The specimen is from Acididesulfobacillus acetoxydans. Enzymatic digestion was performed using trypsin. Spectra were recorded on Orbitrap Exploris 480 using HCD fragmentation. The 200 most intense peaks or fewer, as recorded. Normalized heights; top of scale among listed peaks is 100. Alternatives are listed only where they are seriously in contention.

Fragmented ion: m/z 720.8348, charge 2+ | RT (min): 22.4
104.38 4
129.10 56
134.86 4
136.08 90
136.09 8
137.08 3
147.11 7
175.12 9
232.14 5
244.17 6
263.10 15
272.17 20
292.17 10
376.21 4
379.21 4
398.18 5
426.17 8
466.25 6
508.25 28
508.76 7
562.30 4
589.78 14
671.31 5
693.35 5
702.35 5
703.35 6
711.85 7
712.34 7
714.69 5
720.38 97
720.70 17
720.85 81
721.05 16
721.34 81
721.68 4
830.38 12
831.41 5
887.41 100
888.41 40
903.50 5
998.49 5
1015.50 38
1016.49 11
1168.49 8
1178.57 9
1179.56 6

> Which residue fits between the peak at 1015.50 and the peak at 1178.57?
A residue mass of 163.06, that of tyrosine (Y), matches the observed gap of 163.07.

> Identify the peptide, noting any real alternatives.
[Acetyl]-GYYKGSNYSFGR
Chance of being right: 99%

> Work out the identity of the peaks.
175.12 = y1; 232.14 = y2; 379.21 = y3; 466.25 = y4; 830.38 = y7; 887.41 = y8; 1015.50 = y9; 508.25 = y9 2+; 1178.57 = y10; 589.78 = y10 2+; 671.31 = y11 2+; 263.10 = b2; 426.17 = b3; 998.49 = y9-NH3; 398.18 = a3; 292.17 = int(YK); 136.08 = imm. Y; 137.08 = imm. Y isotope; 508.76 = y9 2+ isotope; 888.41 = y8 isotope; 1016.49 = y9 isotope